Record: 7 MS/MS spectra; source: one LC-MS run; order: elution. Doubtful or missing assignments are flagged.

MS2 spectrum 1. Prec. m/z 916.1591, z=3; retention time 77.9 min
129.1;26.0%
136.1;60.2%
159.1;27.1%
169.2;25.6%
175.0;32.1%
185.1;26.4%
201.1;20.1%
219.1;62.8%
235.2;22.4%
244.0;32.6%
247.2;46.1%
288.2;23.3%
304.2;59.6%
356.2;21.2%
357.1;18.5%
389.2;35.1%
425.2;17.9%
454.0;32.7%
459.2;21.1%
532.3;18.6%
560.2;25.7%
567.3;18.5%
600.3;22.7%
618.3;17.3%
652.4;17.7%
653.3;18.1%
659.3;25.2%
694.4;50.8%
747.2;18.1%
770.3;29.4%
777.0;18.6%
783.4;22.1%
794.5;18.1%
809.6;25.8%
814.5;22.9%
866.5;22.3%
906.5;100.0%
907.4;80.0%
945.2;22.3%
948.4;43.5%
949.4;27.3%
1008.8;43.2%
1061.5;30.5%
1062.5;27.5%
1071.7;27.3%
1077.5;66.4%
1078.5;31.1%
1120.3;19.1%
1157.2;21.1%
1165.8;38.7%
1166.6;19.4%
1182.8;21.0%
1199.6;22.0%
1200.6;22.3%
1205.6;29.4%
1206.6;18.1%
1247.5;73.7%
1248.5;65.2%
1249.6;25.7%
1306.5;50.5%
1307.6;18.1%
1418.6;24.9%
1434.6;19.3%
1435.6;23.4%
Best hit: FVGIN[+0.9840]QAGQVALLQTQGNPDGHVILR, 0.30; alternatively FVGINQAGQ[+0.9840]VALLQTQGNPDGHVILR, 0.05
Positional isomers that this scan does not fully resolve.
Assignments (best match):
129.1;26.0% [?]
136.1;60.2% [?]
159.1;27.1% [?]
169.2;25.6% [?]
175.0;32.1% [y1]
185.1;26.4% [?]
201.1;20.1% [y3 2+]
219.1;62.8% [a2]
235.2;22.4% [?]
244.0;32.6% [?]
247.2;46.1% [b2]
288.2;23.3% [y2]
304.2;59.6% [b3]
356.2;21.2% [?]
357.1;18.5% [?]
389.2;35.1% [?]
425.2;17.9% [?]
454.0;32.7% [y8 2+]
459.2;21.1% [?]
532.3;18.6% [b5]
560.2;25.7% [?]
567.3;18.5% [?]
600.3;22.7% [?]
618.3;17.3% [?]
652.4;17.7% [?]
653.3;18.1% [?]
659.3;25.2% [?]
694.4;50.8% [y6]
747.2;18.1% [?]
770.3;29.4% [b8-H2O]
777.0;18.6% [?]
783.4;22.1% [?]
794.5;18.1% [?]
809.6;25.8% [y7]
814.5;22.9% [?]
866.5;22.3% [y16 2+]
906.5;100.0% [y8]
907.4;80.0% [?]
945.2;22.3% [?]
948.4;43.5% [?]
949.4;27.3% [?]
1008.8;43.2% [y19 2+]
1061.5;30.5% [?]
1062.5;27.5% [?]
1071.7;27.3% [?]
1077.5;66.4% [y10]
1078.5;31.1% [y10 M+1]
1120.3;19.1% [?]
1157.2;21.1% [?]
1165.8;38.7% [y22 2+]
1166.6;19.4% [?]
1182.8;21.0% [?]
1199.6;22.0% [b12]
1200.6;22.3% [?]
1205.6;29.4% [y11]
1206.6;18.1% [y11 M+1]
1247.5;73.7% [?]
1248.5;65.2% [?]
1249.6;25.7% [?]
1306.5;50.5% [y12]
1307.6;18.1% [y12 M+1]
1418.6;24.9% [?]
1434.6;19.3% [y13]
1435.6;23.4% [?]

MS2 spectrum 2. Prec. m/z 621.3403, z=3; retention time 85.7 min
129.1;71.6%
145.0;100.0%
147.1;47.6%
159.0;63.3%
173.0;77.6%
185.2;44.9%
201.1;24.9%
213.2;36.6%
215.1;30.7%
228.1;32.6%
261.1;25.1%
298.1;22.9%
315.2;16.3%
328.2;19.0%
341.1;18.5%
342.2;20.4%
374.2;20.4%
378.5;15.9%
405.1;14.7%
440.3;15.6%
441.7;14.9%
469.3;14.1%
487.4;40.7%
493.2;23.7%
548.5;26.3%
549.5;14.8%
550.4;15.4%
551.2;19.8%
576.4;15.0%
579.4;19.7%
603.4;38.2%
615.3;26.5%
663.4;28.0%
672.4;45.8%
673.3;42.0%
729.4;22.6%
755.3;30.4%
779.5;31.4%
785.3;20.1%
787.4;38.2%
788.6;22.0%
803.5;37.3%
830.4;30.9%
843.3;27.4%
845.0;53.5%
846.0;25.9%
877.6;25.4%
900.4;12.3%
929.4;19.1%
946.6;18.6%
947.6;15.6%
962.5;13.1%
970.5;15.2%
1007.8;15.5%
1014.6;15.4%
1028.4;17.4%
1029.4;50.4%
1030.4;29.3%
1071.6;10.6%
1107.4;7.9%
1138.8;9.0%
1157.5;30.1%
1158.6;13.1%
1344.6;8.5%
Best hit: TAMTLWKEINWLNLK with an M+1 precursor, 0.99
Cleavages seen: 12 of 14
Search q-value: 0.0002
Assignments:
129.1;71.6% [y1-H2O]
145.0;100.0% [a2]
147.1;47.6% [y1]
159.0;63.3% [imm(W)]
173.0;77.6% [b2]
185.2;44.9% [?]
201.1;24.9% [?]
213.2;36.6% [?]
215.1;30.7% [?]
228.1;32.6% [?]
261.1;25.1% [?]
298.1;22.9% [?]
315.2;16.3% [?]
328.2;19.0% [?]
341.1;18.5% [?]
342.2;20.4% [?]
374.2;20.4% [y3]
378.5;15.9% [?]
405.1;14.7% [b4]
440.3;15.6% [?]
441.7;14.9% [?]
469.3;14.1% [y4-H2O]
487.4;40.7% [y4]
493.2;23.7% [?]
548.5;26.3% [?]
549.5;14.8% [?]
550.4;15.4% [?]
551.2;19.8% [?]
576.4;15.0% [?]
579.4;19.7% [y9 2+]
603.4;38.2% [?]
615.3;26.5% [precursor-H2O 3+]
663.4;28.0% [y10-H2O 2+]
672.4;45.8% [y10 2+]
673.3;42.0% [y5]
729.4;22.6% [y11 2+]
755.3;30.4% [?]
779.5;31.4% [y12 2+]
785.3;20.1% [?]
787.4;38.2% [y6]
788.6;22.0% [y6 M+1]
803.5;37.3% [?]
830.4;30.9% [?]
843.3;27.4% [?]
845.0;53.5% [y13 2+]
846.0;25.9% [?]
877.6;25.4% [?]
900.4;12.3% [y7]
929.4;19.1% [?]
946.6;18.6% [?]
947.6;15.6% [?]
962.5;13.1% [?]
970.5;15.2% [?]
1007.8;15.5% [?]
1014.6;15.4% [?]
1028.4;17.4% [?]
1029.4;50.4% [y8]
1030.4;29.3% [y8 M+1]
1071.6;10.6% [?]
1107.4;7.9% [?]
1138.8;9.0% [?]
1157.5;30.1% [y9]
1158.6;13.1% [y9 M+1]
1344.6;8.5% [?]

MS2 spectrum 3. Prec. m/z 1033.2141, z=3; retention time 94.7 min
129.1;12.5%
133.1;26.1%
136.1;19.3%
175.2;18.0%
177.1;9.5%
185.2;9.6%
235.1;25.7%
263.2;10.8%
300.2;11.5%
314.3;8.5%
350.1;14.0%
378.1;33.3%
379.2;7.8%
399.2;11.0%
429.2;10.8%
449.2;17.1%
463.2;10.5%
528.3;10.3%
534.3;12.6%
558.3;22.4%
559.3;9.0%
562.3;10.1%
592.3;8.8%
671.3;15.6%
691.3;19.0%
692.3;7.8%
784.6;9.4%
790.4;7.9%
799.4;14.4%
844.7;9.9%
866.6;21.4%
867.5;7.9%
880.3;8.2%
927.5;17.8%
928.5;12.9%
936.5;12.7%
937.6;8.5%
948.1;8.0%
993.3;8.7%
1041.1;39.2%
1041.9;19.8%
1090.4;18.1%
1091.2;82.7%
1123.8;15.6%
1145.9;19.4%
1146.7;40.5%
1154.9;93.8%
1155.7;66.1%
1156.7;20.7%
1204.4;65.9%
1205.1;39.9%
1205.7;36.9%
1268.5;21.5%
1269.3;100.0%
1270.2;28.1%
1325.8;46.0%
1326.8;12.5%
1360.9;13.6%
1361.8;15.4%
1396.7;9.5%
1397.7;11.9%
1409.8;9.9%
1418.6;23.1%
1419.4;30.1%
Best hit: VYDALEVQNGNERLVLEVQQ[+0.9840]QLGGGIVR, 0.45; alternatively VYDALEVQNGNERLVLEVQ[+0.9840]QQLGGGIVR, 0.45
Positional isomers that this scan does not fully resolve.
Assignments (best match):
129.1;12.5% [?]
133.1;26.1% [?]
136.1;19.3% [imm(Y)]
175.2;18.0% [y1]
177.1;9.5% [?]
185.2;9.6% [?]
235.1;25.7% [a2]
263.2;10.8% [b2]
300.2;11.5% [?]
314.3;8.5% [?]
350.1;14.0% [a3]
378.1;33.3% [b3]
379.2;7.8% [b3 M+1]
399.2;11.0% [?]
429.2;10.8% [?]
449.2;17.1% [b4]
463.2;10.5% [?]
528.3;10.3% [?]
534.3;12.6% [a5]
558.3;22.4% [y6]
559.3;9.0% [y6 M+1]
562.3;10.1% [b5]
592.3;8.8% [?]
671.3;15.6% [y7]
691.3;19.0% [b6]
692.3;7.8% [b6 M+1]
784.6;9.4% [?]
790.4;7.9% [b7]
799.4;14.4% [y8]
844.7;9.9% [?]
866.6;21.4% [?]
867.5;7.9% [?]
880.3;8.2% [?]
927.5;17.8% [?]
928.5;12.9% [?]
936.5;12.7% [?]
937.6;8.5% [?]
948.1;8.0% [y17 2+]
993.3;8.7% [?]
1041.1;39.2% [?]
1041.9;19.8% [?]
1090.4;18.1% [y20 2+]
1091.2;82.7% [?]
1123.8;15.6% [?]
1145.9;19.4% [?]
1146.7;40.5% [?]
1154.9;93.8% [y21 2+]
1155.7;66.1% [?]
1156.7;20.7% [?]
1204.4;65.9% [y22 2+]
1205.1;39.9% [b21-H2O 2+]
1205.7;36.9% [?]
1268.5;21.5% [y23 2+]
1269.3;100.0% [?]
1270.2;28.1% [?]
1325.8;46.0% [?]
1326.8;12.5% [?]
1360.9;13.6% [y25 2+]
1361.8;15.4% [?]
1396.7;9.5% [?]
1397.7;11.9% [y13]
1409.8;9.9% [?]
1418.6;23.1% [y26 2+]
1419.4;30.1% [?]

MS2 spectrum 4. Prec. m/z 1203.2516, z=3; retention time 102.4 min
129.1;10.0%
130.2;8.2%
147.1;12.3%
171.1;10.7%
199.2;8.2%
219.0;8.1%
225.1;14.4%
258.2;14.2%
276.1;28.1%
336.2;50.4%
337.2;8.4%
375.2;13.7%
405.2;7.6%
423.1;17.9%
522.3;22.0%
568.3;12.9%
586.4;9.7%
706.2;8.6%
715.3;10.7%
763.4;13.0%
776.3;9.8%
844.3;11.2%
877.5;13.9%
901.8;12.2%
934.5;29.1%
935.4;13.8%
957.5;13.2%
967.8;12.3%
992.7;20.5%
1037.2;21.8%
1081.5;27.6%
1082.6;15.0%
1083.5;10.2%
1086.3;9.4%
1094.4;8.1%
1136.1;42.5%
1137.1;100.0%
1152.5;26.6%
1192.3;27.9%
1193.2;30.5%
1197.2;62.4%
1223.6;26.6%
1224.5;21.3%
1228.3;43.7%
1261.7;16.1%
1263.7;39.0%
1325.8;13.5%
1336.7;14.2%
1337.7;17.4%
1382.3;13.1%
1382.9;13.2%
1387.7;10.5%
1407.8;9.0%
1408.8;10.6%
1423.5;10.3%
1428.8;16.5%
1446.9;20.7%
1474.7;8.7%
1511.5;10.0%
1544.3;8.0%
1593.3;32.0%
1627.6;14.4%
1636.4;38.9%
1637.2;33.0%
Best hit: VVHSYEELEENYTRAYSEALAAFGNGALFVEK with an M+1 precursor, 0.80; alternatively VVHSYEELEEN[+0.9840]YTRAYSEALAAFGNGALFVEK, 0.10
Assignments (best match):
129.1;10.0% [y1-H2O]
130.2;8.2% [?]
147.1;12.3% [y1]
171.1;10.7% [a2]
199.2;8.2% [b2]
219.0;8.1% [?]
225.1;14.4% [?]
258.2;14.2% [y2-H2O]
276.1;28.1% [y2]
336.2;50.4% [b3]
337.2;8.4% [?]
375.2;13.7% [y3]
405.2;7.6% [b4-H2O]
423.1;17.9% [b4 or b7 2+]
522.3;22.0% [y4]
568.3;12.9% [b5-H2O]
586.4;9.7% [b5]
706.2;8.6% [?]
715.3;10.7% [b6]
763.4;13.0% [y7]
776.3;9.8% [?]
844.3;11.2% [b7]
877.5;13.9% [y8]
901.8;12.2% [?]
934.5;29.1% [y9]
935.4;13.8% [y9 M+1]
957.5;13.2% [b8]
967.8;12.3% [b26 3+]
992.7;20.5% [b16 2+]
1037.2;21.8% [?]
1081.5;27.6% [y10]
1082.6;15.0% [y10 M+1]
1083.5;10.2% [?]
1086.3;9.4% [b9]
1094.4;8.1% [?]
1136.1;42.5% [b19 2+]
1137.1;100.0% [y30 3+]
1152.5;26.6% [y11]
1192.3;27.9% [?]
1193.2;30.5% [?]
1197.2;62.4% [?]
1223.6;26.6% [y12]
1224.5;21.3% [y12 M+1]
1228.3;43.7% [b21 2+]
1261.7;16.1% [?]
1263.7;39.0% [b22 2+]
1325.8;13.5% [y24 2+]
1336.7;14.2% [y13]
1337.7;17.4% [?]
1382.3;13.1% [y25 2+]
1382.9;13.2% [?]
1387.7;10.5% [?]
1407.8;9.0% [y14]
1408.8;10.6% [?]
1423.5;10.3% [?]
1428.8;16.5% [?]
1446.9;20.7% [y26 2+]
1474.7;8.7% [?]
1511.5;10.0% [y27 2+]
1544.3;8.0% [?]
1593.3;32.0% [?]
1627.6;14.4% [?]
1636.4;38.9% [y29 2+]
1637.2;33.0% [?]

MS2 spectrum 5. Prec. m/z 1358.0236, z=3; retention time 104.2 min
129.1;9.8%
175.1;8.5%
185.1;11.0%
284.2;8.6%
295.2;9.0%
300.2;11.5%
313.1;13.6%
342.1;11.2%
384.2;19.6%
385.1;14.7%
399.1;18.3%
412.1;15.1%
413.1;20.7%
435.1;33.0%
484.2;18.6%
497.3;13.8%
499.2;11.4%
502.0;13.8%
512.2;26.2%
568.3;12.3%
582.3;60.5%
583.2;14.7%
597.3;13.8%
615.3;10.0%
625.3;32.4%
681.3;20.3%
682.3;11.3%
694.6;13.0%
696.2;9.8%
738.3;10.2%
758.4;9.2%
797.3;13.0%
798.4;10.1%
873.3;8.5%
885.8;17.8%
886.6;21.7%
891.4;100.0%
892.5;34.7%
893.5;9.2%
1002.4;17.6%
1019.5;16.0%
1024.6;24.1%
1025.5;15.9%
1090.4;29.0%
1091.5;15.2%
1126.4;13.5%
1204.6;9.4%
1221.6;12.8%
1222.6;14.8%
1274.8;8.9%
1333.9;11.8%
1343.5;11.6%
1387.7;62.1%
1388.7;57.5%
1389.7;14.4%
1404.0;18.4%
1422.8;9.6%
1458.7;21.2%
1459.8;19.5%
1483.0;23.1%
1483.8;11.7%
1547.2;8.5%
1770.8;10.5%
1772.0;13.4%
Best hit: IDLAVLLGKTPSSMENDSSNLDPSQAPSLAQPLVFSNSK with an M+1 precursor, 0.55; alternatively IDLAVLLGKTPSSMEN[+0.9840]DSSNLDPSQAPSLAQPLVFSNSK, 0.15; alternatively IDLAVLLGKTPSSMENDSSN[+0.9840]LDPSQAPSLAQPLVFSNSK, 0.05
Assignments (best match):
129.1;9.8% [y1-H2O]
175.1;8.5% [?]
185.1;11.0% [?]
284.2;8.6% [?]
295.2;9.0% [?]
300.2;11.5% [?]
313.1;13.6% [b6 2+]
342.1;11.2% [b3]
384.2;19.6% [?]
385.1;14.7% [?]
399.1;18.3% [?]
412.1;15.1% [?]
413.1;20.7% [b4]
435.1;33.0% [y4]
484.2;18.6% [a5]
497.3;13.8% [?]
499.2;11.4% [?]
502.0;13.8% [?]
512.2;26.2% [b5]
568.3;12.3% [?]
582.3;60.5% [y5]
583.2;14.7% [y5 M+1]
597.3;13.8% [a6]
615.3;10.0% [?]
625.3;32.4% [b6]
681.3;20.3% [y6]
682.3;11.3% [y6 M+1]
694.6;13.0% [y13 2+]
696.2;9.8% [?]
738.3;10.2% [b7]
758.4;9.2% [?]
797.3;13.0% [?]
798.4;10.1% [?]
873.3;8.5% [?]
885.8;17.8% [?]
886.6;21.7% [?]
891.4;100.0% [y8]
892.5;34.7% [y8 M+1]
893.5;9.2% [?]
1002.4;17.6% [y9-NH3]
1019.5;16.0% [y9]
1024.6;24.1% [b10]
1025.5;15.9% [b10 M+1]
1090.4;29.0% [y10]
1091.5;15.2% [y10 M+1]
1126.4;13.5% [?]
1204.6;9.4% [?]
1221.6;12.8% [?]
1222.6;14.8% [?]
1274.8;8.9% [?]
1333.9;11.8% [?]
1343.5;11.6% [?]
1387.7;62.1% [y13]
1388.7;57.5% [?]
1389.7;14.4% [?]
1404.0;18.4% [?]
1422.8;9.6% [?]
1458.7;21.2% [y14]
1459.8;19.5% [y14 M+1]
1483.0;23.1% [?]
1483.8;11.7% [?]
1547.2;8.5% [?]
1770.8;10.5% [y17]
1772.0;13.4% [?]

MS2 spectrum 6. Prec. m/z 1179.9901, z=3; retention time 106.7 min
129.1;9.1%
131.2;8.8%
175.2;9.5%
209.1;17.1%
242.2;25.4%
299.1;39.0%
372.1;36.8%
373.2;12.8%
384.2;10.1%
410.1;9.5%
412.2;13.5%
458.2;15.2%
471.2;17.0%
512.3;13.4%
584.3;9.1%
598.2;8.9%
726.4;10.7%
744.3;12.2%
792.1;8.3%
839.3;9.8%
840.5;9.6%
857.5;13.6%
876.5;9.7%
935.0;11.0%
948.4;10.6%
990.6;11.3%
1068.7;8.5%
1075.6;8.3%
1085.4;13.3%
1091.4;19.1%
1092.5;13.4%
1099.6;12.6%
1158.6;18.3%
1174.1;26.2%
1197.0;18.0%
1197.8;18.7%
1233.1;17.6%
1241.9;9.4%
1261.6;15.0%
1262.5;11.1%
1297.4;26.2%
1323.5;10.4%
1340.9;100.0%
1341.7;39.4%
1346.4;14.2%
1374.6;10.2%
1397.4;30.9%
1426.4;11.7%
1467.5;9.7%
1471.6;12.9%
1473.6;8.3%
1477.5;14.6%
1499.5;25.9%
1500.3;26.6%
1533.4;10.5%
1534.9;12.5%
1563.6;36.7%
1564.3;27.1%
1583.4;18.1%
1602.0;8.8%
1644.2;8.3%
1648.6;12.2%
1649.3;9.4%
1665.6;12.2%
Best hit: IQGIGAGFIPANLDLKLVDKVIGITNEEAISTAR with an M+1 precursor, 0.70; alternatively IQGIGAGFIPAN[+0.9840]LDLKLVDKVIGITNEEAISTAR, 0.15
The 1 Da shift has two readings: isotope or deamidation.
Assignments (best match):
129.1;9.1% [?]
131.2;8.8% [?]
175.2;9.5% [y1]
209.1;17.1% [?]
242.2;25.4% [b2]
299.1;39.0% [b3]
372.1;36.8% [?]
373.2;12.8% [?]
384.2;10.1% [a4]
410.1;9.5% [?]
412.2;13.5% [b4]
458.2;15.2% [?]
471.2;17.0% [?]
512.3;13.4% [a6]
584.3;9.1% [?]
598.2;8.9% [?]
726.4;10.7% [b8-H2O]
744.3;12.2% [b8]
792.1;8.3% [?]
839.3;9.8% [?]
840.5;9.6% [?]
857.5;13.6% [b9]
876.5;9.7% [y8]
935.0;11.0% [?]
948.4;10.6% [?]
990.6;11.3% [?]
1068.7;8.5% [?]
1075.6;8.3% [?]
1085.4;13.3% [y20 2+]
1091.4;19.1% [y10]
1092.5;13.4% [y10 M+1]
1099.6;12.6% [y32 3+]
1158.6;18.3% [?]
1174.1;26.2% [?]
1197.0;18.0% [?]
1197.8;18.7% [?]
1233.1;17.6% [?]
1241.9;9.4% [?]
1261.6;15.0% [y12]
1262.5;11.1% [y12 M+1]
1297.4;26.2% [?]
1323.5;10.4% [?]
1340.9;100.0% [y25 2+]
1341.7;39.4% [?]
1346.4;14.2% [?]
1374.6;10.2% [y13]
1397.4;30.9% [y26 2+]
1426.4;11.7% [?]
1467.5;9.7% [?]
1471.6;12.9% [?]
1473.6;8.3% [?]
1477.5;14.6% [?]
1499.5;25.9% [y28 2+]
1500.3;26.6% [?]
1533.4;10.5% [?]
1534.9;12.5% [y29 2+]
1563.6;36.7% [y30 2+]
1564.3;27.1% [?]
1583.4;18.1% [?]
1602.0;8.8% [y15]
1644.2;8.3% [?]
1648.6;12.2% [y32 2+]
1649.3;9.4% [?]
1665.6;12.2% [?]

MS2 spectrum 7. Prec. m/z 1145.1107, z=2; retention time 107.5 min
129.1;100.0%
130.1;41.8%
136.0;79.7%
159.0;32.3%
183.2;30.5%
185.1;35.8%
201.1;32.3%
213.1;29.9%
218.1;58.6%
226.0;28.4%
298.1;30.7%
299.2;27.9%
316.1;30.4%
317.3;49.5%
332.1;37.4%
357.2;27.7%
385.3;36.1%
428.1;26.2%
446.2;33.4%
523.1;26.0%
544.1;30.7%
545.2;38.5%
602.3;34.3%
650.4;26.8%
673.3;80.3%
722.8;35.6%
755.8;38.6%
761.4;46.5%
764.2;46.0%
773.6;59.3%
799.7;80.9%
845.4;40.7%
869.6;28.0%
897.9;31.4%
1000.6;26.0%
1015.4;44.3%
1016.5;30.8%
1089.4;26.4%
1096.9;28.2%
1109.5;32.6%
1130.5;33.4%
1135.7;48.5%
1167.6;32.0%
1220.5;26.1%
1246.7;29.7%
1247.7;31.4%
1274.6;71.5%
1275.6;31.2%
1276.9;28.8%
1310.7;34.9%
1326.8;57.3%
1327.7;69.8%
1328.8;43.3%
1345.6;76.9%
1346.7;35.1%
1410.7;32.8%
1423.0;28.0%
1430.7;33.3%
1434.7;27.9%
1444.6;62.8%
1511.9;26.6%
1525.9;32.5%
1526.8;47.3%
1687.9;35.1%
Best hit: [+27.9949]-LFGSIGTRDIADAVTAAGVEVAK, 0.50; alternatively LFGS[+27.9949]IGTRDIADAVTAAGVEVAK, 0.20; alternatively LFGSIGT[+27.9949]RDIADAVTAAGVEVAK, 0.15
Positional isomers that this scan does not fully resolve.
Assignments (best match):
129.1;100.0% [y1-H2O]
130.1;41.8% [?]
136.0;79.7% [?]
159.0;32.3% [?]
183.2;30.5% [?]
185.1;35.8% [?]
201.1;32.3% [?]
213.1;29.9% [?]
218.1;58.6% [y2]
226.0;28.4% [?]
298.1;30.7% [?]
299.2;27.9% [?]
316.1;30.4% [?]
317.3;49.5% [y3]
332.1;37.4% [?]
357.2;27.7% [?]
385.3;36.1% [?]
428.1;26.2% [y4-H2O]
446.2;33.4% [y4]
523.1;26.0% [?]
544.1;30.7% [?]
545.2;38.5% [y5]
602.3;34.3% [y6]
650.4;26.8% [?]
673.3;80.3% [y7]
722.8;35.6% [b14 2+]
755.8;38.6% [?]
761.4;46.5% [?]
764.2;46.0% [?]
773.6;59.3% [b15 2+]
799.7;80.9% [?]
845.4;40.7% [y9]
869.6;28.0% [?]
897.9;31.4% [?]
1000.6;26.0% [?]
1015.4;44.3% [y11]
1016.5;30.8% [y11 M+1]
1089.4;26.4% [?]
1096.9;28.2% [?]
1109.5;32.6% [?]
1130.5;33.4% [y12]
1135.7;48.5% [precursor-H2O 2+]
1167.6;32.0% [?]
1220.5;26.1% [?]
1246.7;29.7% [?]
1247.7;31.4% [?]
1274.6;71.5% [b12]
1275.6;31.2% [b12 M+1]
1276.9;28.8% [?]
1310.7;34.9% [?]
1326.8;57.3% [?]
1327.7;69.8% [?]
1328.8;43.3% [?]
1345.6;76.9% [b13]
1346.7;35.1% [b13 M+1]
1410.7;32.8% [?]
1423.0;28.0% [?]
1430.7;33.3% [?]
1434.7;27.9% [?]
1444.6;62.8% [b14]
1511.9;26.6% [?]
1525.9;32.5% [?]
1526.8;47.3% [?]
1687.9;35.1% [b17]

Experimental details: Proteolysis: trypsin. Mass spectrometer Orbitrap Fusion, fragmentation HCD. Low-resolution MS/MS; allow 0.5 m/z on fragment masses.